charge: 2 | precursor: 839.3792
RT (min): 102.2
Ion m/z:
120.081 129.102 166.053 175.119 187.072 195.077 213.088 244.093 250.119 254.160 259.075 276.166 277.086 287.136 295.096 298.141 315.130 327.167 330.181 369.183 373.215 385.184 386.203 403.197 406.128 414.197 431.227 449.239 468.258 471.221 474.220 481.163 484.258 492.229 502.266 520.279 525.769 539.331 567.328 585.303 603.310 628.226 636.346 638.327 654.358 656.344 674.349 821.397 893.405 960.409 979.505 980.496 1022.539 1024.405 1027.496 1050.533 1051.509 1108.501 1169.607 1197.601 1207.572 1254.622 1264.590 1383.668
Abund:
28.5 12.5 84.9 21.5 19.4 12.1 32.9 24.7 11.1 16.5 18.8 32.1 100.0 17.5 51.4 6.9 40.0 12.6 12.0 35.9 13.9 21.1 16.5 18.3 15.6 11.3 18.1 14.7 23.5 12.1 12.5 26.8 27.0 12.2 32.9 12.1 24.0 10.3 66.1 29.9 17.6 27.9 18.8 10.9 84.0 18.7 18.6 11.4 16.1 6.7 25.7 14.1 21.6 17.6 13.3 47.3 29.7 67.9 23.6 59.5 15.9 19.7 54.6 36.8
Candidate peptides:
1) RPDVVSPGGNAFGEEM(ox) [very high]
Modified residues: oxidation on M16
Molecular formula: C70H108N20O26S
Theoretical neutral mass: 1676.7464 Da
Precursor error: -1.5 ppm
Backbone bonds with an ion: 11 of 15
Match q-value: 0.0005
Precursor neutral mass: 1676.744 Da
Interpreted peaks:
277.086 → y2-H2O
166.053 → y1
654.358 → b6
567.328 → b5
1197.601 → b12
295.096 → y2
1050.533 → b11
1383.668 → b14
369.183 → b3
213.088 → internal-PD
120.081 → immonium F
628.226 → y5
481.163 → y4
979.505 → b10
525.769 → b11²⁺
1169.607 → a12
468.258 → b4
1022.539 → a11
1254.622 → b13
187.072 → internal-GE
636.346 → b6-H2O
1024.405 → y10
254.160 → b2
406.128 → y3-H2O
539.331 → a5
960.409 → y10-CH4SO

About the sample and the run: Origin (species): Phormidium sp. OSCR. Sample conditions: material: cell pellet; treatment: 13C-bicarbonate (2% 13C); setting: stirred photobioreactor, 16:8 h light:dark. Proteolysis: trypsin. The instrument in this experiment was Q Exactive; ions were fragmented by HCD.